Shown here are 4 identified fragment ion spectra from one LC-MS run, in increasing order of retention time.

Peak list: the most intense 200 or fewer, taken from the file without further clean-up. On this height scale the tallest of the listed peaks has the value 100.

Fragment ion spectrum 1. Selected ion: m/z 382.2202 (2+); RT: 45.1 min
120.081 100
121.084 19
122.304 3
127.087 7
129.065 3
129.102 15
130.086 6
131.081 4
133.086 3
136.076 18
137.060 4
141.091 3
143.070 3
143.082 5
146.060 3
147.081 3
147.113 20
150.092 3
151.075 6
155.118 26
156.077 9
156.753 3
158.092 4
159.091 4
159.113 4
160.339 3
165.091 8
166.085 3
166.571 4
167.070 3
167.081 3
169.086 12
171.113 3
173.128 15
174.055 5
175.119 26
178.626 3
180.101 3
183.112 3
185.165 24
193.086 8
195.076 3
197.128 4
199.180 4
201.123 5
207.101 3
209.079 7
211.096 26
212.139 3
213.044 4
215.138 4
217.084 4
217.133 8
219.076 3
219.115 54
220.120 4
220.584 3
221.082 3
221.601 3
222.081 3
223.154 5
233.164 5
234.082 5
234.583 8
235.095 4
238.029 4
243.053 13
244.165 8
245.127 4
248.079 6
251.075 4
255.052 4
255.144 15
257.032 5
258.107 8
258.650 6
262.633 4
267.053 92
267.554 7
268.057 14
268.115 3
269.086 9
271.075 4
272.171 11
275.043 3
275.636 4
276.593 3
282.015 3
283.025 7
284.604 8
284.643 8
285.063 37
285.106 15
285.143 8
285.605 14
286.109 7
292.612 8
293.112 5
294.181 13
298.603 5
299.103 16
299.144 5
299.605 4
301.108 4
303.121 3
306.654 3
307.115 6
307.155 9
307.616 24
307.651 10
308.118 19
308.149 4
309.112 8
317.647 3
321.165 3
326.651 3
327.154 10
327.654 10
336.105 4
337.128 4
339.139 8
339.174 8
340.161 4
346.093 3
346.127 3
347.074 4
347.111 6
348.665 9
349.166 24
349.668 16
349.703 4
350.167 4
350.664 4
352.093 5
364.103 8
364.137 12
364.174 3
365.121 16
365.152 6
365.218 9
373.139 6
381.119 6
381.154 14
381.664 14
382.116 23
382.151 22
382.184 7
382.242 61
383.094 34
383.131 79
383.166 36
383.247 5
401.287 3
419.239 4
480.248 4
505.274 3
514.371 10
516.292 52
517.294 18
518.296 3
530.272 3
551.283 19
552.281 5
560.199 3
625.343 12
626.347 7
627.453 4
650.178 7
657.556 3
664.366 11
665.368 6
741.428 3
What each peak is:
imm F: 120.081
imm F M+1: 121.084
y1-H2O: 129.102
y1-NH3: 130.086
y1: 147.113
a2: 185.165
y2: 294.181
y3: 365.218
y4: 480.248
y5: 551.283
y6: 664.366
y6 M+1: 665.368
First choice: VLADAFK
Confidence: probable
Competing matches: none found
Modifications: none; Formula: C36H58N8O10; Theoretical neutral mass: 762.4276 Da; Precursor mass error: -2.3 ppm; Organism: Homo sapiens; Cleavage: one end was not made by the enzyme

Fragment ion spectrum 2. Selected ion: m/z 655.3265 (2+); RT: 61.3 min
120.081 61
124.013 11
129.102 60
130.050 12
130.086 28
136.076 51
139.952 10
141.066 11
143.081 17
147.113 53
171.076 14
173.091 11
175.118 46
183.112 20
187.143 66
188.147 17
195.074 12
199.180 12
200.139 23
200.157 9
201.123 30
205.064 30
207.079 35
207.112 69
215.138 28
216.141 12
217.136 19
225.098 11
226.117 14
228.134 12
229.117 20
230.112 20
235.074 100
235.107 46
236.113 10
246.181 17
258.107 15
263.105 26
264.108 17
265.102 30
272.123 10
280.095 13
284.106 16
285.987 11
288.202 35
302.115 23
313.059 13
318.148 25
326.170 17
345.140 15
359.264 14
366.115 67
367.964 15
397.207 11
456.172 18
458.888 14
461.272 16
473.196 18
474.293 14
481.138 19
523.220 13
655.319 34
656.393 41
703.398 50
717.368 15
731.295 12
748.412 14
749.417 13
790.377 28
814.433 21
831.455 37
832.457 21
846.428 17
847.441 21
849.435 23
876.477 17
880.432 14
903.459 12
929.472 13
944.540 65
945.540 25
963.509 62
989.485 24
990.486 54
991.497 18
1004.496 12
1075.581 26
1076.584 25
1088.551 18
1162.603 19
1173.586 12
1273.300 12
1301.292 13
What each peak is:
y1-H2O: 129.102
y1-NH3: 130.086
y1: 147.113
b2-CH4SO: 171.076
a2: 207.079
b2: 235.074
y2: 246.181
b3-CH4SO: 302.115
internal TQD: 345.140
y3: 359.264
b3: 366.115
internal QTQD: 473.196
y4: 474.293
y6: 703.398
y7-NH3: 814.433
y7: 831.455
y7 M+1: 832.457
y8: 944.540
y8 M+1: 945.540
y9: 1075.581
y9 M+1: 1076.584
y10: 1162.603
First choice: M(ox)SMLQTQDLVK
Confidence: confident
Competing matches: none found
Modifications: oxidation on M1; Formula: C54H96N14O19S2; Theoretical neutral mass: 1308.6418 Da; Precursor mass error: -2.5 ppm; Organism: Homo sapiens; Cleavage: one end was not made by the enzyme

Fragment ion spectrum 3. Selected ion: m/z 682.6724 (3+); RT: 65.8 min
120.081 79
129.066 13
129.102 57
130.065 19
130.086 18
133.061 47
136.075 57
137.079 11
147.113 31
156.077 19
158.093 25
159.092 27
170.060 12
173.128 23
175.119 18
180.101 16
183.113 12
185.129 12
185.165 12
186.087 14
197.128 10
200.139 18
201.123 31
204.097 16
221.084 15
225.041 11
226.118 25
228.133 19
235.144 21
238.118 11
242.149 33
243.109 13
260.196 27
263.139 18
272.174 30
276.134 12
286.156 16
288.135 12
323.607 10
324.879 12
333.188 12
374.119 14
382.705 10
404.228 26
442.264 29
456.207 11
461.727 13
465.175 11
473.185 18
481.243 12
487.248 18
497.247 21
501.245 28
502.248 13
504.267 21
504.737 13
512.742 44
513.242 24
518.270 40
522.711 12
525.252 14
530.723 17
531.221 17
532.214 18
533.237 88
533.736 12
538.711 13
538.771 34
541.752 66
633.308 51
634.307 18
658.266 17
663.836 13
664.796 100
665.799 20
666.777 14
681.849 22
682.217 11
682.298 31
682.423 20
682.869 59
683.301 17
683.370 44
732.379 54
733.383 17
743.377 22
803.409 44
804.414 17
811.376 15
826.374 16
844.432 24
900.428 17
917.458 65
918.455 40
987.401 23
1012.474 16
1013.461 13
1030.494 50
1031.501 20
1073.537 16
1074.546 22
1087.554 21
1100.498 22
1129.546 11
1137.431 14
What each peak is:
imm F: 120.081
y1-H2O: 129.102
y1-NH3: 130.086
y1: 147.113
y2: 260.196
internal EDE: 374.119
b3: 404.228
internal PQTE: 456.207
internal VEDE: 473.185
b8^2: 487.248
b4-NH3: 501.245
b4-NH3 M+1: 502.248
y4: 504.267
b4: 518.270
y5: 633.308
y5 M+1: 634.307
y6: 732.379
y6 M+1: 733.383
b6: 743.377
y7: 803.409
y7 M+1: 804.414
b7: 844.432
y8-NH3: 900.428
y8: 917.458
y8 M+1: 918.455
b9-H2O: 1012.474
b9-NH3: 1013.461
b9: 1030.494
b9 M+1: 1031.501
y10: 1073.537
b10: 1129.546
First choice: KFQNPQTEGVNAVEDEIK
Confidence: confident
Competing matches: none found
Modifications: none; Formula: C88H140N24O32; Theoretical neutral mass: 2045.0065 Da; Precursor mass error: -5.5 ppm; Organism: Homo sapiens; Cleavage: one end was not made by the enzyme

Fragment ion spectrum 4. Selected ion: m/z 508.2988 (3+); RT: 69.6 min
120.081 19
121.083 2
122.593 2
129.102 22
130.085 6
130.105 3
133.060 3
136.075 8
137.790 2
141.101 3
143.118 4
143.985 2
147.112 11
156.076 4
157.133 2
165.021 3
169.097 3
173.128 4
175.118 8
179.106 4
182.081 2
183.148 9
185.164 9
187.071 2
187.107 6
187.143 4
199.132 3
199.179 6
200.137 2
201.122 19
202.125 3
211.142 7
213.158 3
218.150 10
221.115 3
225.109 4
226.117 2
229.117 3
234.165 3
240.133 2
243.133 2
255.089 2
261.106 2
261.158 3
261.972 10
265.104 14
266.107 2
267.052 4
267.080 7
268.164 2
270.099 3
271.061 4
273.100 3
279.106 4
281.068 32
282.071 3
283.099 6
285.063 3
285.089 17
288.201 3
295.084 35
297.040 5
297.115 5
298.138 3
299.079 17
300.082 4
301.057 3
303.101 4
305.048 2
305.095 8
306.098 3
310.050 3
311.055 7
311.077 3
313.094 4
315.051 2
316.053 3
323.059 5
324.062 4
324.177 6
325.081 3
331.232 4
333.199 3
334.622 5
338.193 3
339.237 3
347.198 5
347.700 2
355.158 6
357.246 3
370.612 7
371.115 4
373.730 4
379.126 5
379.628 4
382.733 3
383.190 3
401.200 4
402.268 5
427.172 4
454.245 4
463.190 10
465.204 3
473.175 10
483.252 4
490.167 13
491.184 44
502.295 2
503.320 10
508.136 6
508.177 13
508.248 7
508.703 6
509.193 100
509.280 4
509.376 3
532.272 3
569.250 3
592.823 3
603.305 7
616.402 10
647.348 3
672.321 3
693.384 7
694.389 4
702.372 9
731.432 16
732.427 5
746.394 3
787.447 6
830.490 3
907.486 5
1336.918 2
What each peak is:
y1-H2O: 129.102
y1-NH3: 130.085
y1-H2O M+1: 130.105
y1: 147.112
a2: 183.148
y2-H2O: 200.137
y2-NH3: 201.122
y2-NH3 M+1: 202.125
b2: 211.142
y2: 218.150
internal PAG: 226.117
y3: 331.232
b7-H2O^2: 338.193
b3: 339.237
b7^2: 347.198
b7^2 M+1: 347.700
internal PAGE: 355.158
internal DLTA: 401.200
y4: 402.268
b9^2: 454.245
precursor-H2O^3: 502.295
y5: 503.320
internal PAGEVD: 569.250
y12^2: 592.823
y6: 616.402
b7: 693.384
b7 M+1: 694.389
y7: 731.432
y8: 830.490
b9: 907.486
First choice: PLKPAGEVDLTALAK
Confidence: confident
Competing matches: none found
Modifications: none; Formula: C69H119N17O21; Theoretical neutral mass: 1521.8766 Da; Precursor mass error: -1.4 ppm

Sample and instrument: Organism of origin: Homo sapiens. Digestion was done with trypsin. Mass spectrometer Q Exactive HF, fragmentation HCD.